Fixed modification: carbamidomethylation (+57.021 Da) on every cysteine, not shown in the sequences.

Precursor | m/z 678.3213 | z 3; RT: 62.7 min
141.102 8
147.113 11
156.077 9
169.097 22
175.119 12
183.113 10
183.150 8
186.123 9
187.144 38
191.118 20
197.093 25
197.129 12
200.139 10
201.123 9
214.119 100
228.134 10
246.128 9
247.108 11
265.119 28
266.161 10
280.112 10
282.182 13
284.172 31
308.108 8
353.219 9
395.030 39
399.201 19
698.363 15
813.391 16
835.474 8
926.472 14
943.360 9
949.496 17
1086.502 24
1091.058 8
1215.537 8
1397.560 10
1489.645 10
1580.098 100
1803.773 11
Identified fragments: y(1) (147.11), a(2) (186.12), b(2)-17 (197.09), b(2) (214.12), y(2)-18 (266.16), y(2) (284.17), y(3) (399.20), y(5) (698.36), y(6) (813.39), y(7) (926.47), y(8) (1086.50), y(9) (1215.54)
Leading candidate: VNIAFDGTECLDWIDHK
Match confidence: confident, 99%
Modifications: only the fixed ones | Formula: C90H133N23O29S | Calculated monoisotopic mass: 2031.9360 Da | Cleavages seen: 9 of 16 | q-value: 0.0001 | Measured neutral mass: 2031.942 Da | Residues whose order the peaks leave open: V1-N2, I3-T8, W13-I14

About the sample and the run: The sample material stems from Schistosoma mansoni. The sample: material: esophageal fragment; time: adult, 45 days after mouse infection. Peptides were generated by digestion with trypsin.